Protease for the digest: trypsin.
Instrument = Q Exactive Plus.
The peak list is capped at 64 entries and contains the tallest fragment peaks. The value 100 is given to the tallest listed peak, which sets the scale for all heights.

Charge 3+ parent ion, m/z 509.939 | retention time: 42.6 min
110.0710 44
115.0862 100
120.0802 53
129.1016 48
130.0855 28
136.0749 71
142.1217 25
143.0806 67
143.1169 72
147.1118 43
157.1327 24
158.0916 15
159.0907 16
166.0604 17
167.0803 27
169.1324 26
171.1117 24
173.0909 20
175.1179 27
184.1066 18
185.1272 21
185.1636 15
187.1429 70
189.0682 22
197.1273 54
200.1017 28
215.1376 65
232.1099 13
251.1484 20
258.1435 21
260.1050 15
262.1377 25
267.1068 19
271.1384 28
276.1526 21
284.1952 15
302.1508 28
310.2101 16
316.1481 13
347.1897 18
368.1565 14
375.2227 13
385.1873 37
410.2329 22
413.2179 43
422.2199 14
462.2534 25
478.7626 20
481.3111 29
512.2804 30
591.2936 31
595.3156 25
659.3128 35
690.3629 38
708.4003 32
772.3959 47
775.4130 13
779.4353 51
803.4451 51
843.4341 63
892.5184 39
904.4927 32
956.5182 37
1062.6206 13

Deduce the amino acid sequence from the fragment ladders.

The precursor's neutral mass is 1526.795 Da, given m/z 509.939 and charge 3+.

For the y series, read from the C-terminus and start from water plus a proton (19.018):
y1 147.1118: +128.0940 = K
y2 276.1526: +129.0408 = E
y4 512.2804: +236.1278 = tentatively H + V, order unknown
y5 659.3128: +147.0324 = M(+15.99)
y6 772.3959: +113.0831 = L/I
y7 843.4341: +71.0382 = A
y8 956.5182: +113.0841 = L/I
Last y -> MH+ (whole peptide): 571.28 = an open gap

b ladder from the N-terminus, baseline proton = 1.007:
b2 143.0806: +142.0733 = perhaps A + A
b3 271.1384: +128.0578 = Q

From b 271.1384, y 956.5182 and the neutral mass: 301.15 = an open gap

Reading, N- to C-terminus: <gap 142.0733>Q<gap 301.15>LALM[Oxidation]<gap 236.1278>EK (unresolved stretches are given as masses). L stands for leucine or isoleucine, which have the same mass.

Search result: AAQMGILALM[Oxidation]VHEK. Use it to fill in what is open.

The gap of 142.0733 is AA, calculated 142.074.
The gap of 301.15 is MGI, calculated 301.146.
The gap of 236.1278 is VH, calculated 236.127.
Its calculated mass is 1526.795 Da, and the precursor gives 1526.795.

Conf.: 0.99
Marked peaks: immonium H = 110.0710, a2 = 115.0862, y1-H2O = 129.1016, y1-NH3 = 130.0855, b2 = 143.0806, y1 = 147.1118, y2-H2O = 258.1435, b3 = 271.1384, y2 = 276.1526, internal GIL = 284.1952, internal MGI = 302.1508, y7^2 = 422.2199, y8^2 = 478.7626, y4 = 512.2804, y5-CH4SO = 595.3156, y5 = 659.3128, y6-CH4SO = 708.4003, y6 = 772.3959, y7-CH4SO = 779.4353, y7 = 843.4341, y8-CH4SO = 892.5184, y8 = 956.5182, y10-CH4SO = 1062.6206